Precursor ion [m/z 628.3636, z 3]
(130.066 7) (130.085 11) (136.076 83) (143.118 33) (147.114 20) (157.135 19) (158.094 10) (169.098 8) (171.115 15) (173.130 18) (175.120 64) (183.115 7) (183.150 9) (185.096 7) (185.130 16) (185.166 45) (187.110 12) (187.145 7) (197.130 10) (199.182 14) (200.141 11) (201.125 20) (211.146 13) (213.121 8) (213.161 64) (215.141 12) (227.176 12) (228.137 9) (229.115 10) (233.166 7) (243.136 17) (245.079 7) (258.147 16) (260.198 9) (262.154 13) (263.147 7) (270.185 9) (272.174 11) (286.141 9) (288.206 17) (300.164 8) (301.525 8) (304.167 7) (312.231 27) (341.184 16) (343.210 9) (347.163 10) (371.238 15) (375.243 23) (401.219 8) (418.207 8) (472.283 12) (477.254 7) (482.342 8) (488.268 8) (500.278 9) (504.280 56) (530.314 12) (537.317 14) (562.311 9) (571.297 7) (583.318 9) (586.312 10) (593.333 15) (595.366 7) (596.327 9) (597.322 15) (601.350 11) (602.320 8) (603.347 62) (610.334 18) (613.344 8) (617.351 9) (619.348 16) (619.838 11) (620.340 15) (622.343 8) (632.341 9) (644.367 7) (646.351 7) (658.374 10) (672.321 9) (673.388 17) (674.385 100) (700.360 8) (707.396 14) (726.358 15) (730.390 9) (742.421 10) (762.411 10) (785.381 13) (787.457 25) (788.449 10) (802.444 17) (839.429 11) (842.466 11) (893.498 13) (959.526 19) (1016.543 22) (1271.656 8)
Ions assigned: 175.120: y1; 262.154: y2; 375.243: y3; 504.280: y4; 603.347: y5; 674.385: y6; 959.526: y9; 1016.543: y10; 213.161: b2; 312.231: b3; 482.342: b5; 158.094: y1-NH3; 185.166: a2; 228.137: internal-GLG; 286.141: internal-GDI
Top hit: VLVIGLGNTGGDIAVELSR
Match probability: 0.99
Monoisotopic mass: 1882.0524 Da | Cleavages seen: 11 of 18 | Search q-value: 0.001 | Protein match: Dimethylaniline monooxygenase [N-oxide-forming] 4 (FMO4, P31512) | Species: Homo sapiens | Measured neutral mass: 1882.069 Da

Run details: The sample material stems from Homo sapiens. Sample conditions: material: kidney biopsy, formalin-fixed paraffin-embedded; clinical group: focal segmental glomerulosclerosis (children). Proteins were digested with trypsin. Precursors were fragmented using HCD; instrument: Q Exactive HF.